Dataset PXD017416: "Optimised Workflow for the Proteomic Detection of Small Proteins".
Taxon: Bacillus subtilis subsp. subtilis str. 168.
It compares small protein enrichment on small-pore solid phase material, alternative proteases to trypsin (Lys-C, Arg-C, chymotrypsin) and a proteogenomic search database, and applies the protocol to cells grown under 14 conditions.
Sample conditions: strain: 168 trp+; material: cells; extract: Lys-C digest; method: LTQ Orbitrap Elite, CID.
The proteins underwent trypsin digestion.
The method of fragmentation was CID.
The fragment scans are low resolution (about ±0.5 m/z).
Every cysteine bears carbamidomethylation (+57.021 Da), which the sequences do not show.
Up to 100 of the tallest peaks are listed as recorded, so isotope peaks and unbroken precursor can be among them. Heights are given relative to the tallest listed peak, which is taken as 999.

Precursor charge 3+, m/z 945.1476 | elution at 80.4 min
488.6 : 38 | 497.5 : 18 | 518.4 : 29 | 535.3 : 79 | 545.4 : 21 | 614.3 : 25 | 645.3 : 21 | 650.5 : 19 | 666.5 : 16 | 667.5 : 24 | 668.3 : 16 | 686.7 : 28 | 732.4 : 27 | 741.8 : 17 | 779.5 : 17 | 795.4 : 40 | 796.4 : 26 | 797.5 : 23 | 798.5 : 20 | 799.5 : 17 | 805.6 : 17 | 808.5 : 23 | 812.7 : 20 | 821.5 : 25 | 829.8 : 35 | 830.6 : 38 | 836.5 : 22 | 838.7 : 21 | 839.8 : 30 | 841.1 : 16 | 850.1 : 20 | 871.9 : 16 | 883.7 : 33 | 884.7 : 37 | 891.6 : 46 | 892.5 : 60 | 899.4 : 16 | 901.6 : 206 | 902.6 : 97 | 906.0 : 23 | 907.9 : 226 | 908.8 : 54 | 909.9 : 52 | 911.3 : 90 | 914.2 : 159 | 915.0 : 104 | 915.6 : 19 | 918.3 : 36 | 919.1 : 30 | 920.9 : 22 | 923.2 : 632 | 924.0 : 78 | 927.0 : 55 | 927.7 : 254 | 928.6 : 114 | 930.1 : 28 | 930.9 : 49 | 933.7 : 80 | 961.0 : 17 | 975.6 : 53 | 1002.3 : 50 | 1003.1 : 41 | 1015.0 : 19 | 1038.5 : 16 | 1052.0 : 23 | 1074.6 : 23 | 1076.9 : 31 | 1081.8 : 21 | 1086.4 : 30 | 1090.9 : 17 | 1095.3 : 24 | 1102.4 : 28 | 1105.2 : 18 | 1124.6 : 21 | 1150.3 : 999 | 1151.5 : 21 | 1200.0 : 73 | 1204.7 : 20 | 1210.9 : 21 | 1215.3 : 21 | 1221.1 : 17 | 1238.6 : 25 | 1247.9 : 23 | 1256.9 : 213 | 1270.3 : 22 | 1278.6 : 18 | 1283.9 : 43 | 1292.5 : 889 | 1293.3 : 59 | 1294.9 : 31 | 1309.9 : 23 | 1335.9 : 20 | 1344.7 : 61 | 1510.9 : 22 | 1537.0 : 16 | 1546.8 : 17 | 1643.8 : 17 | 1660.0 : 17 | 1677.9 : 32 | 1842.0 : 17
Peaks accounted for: [(518.4, "b5-NH3"), (535.3, "b5"), (901.6, "y24-H2O 3+"), (907.9, "y24 3+"), (930.1, "b17 2+"), (1052.0, "y18 2+"), (1150.3, "y20 2+"), (1256.9, "y22 2+"), (1292.5, "y23 2+"), (1294.9, "b23 2+"), (1677.9, "y15")]
Proposed sequence: IHANVPVVYYGTGEENDFQARNIVK
Posterior probability: 99%
Modifications: none
Formula: C127H193N35O39
Calculated monoisotopic mass: 2832.4195 Da
Intensity explained: 42%
Bonds covered: 8 of 24
Protein: UDP-N-acetylmuramate--L-alanine ligase (murC, P40778)
Residues: 212-236
Precursor neutral mass: 2832.421 Da
Order not fixed by the main ion series: N4-V5, P6-V7, V8-Y10, G11-D17, F18-I23, V24-K25